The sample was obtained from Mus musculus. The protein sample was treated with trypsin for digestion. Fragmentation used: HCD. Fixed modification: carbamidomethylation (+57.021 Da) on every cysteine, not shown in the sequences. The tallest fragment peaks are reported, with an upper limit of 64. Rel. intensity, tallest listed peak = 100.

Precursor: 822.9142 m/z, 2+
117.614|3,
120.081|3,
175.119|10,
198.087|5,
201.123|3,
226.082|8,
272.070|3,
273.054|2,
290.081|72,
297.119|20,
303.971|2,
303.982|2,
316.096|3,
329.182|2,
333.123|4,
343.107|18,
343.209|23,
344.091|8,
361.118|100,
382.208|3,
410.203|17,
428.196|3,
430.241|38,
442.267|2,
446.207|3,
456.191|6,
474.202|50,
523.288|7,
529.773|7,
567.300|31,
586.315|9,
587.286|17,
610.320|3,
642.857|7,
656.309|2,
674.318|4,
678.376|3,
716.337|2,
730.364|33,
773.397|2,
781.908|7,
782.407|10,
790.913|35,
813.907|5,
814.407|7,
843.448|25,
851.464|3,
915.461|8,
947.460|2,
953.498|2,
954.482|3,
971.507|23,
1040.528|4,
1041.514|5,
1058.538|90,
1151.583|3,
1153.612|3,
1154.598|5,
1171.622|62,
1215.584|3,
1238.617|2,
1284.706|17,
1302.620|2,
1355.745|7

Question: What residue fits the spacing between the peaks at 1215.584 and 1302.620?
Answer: The separation is 87.036, consistent with serine (S) at residue mass 87.032.

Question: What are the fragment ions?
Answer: 175.119 is y1 | 201.123 is LS internal | 226.082 is b2-CH4SO | 272.070 is b2-H2O | 273.054 is b2-NH3 | 290.081 is b2 | 297.119 is b3-CH4SO | 329.182 is LSQ internal | 333.123 is a3 | 343.107 is b3-H2O | 343.209 is y3 | 344.091 is b3-NH3 | 361.118 is b3 | 410.203 is b4-CH4SO | 430.241 is y4 | 442.267 is LLSQ internal | 446.207 is a4 | 456.191 is b4-H2O | 474.202 is b4 | 523.288 is b5-CH4SO | 529.773 is y9^2 | 567.300 is y5 | 586.315 is y10^2 | 587.286 is b5 | 610.320 is b6-CH4SO | 642.857 is y11^2 | 656.309 is b6-H2O | 674.318 is b6 | 678.376 is y12^2 | 730.364 is y6 | 790.913 is precursor-CH4SO^2 | 813.907 is precursor-H2O^2 | 814.407 is precursor-NH3^2 | 843.448 is y7 | 851.464 is b8-CH4SO | 915.461 is b8 | 953.498 is y8-H2O | 954.482 is y8-NH3 | 971.507 is y8 | 1040.528 is y9-H2O | 1041.514 is y9-NH3 | 1058.538 is y9 | 1151.583 is b10-CH4SO | 1153.612 is y10-H2O | 1154.598 is y10-NH3 | 1171.622 is y10 | 1215.584 is b10 | 1238.617 is b11-CH4SO | 1284.706 is y11 | 1302.620 is b11 | 1355.745 is y12

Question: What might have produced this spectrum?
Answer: (+27.99)-NM(+15.99)ALLSQLYHSPAR
Estimated probability: 85%

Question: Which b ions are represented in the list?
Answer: b2, b3, b4, b5, b6, b8, b10 and b11.

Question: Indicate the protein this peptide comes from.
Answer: ELAV-like protein 1 (Elavl1, P70372), residues 192 to 205.

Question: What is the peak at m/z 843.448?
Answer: The m/z 843.448 peak is y7, meaning the last 7 residues (LYHSPAR), charge 1+.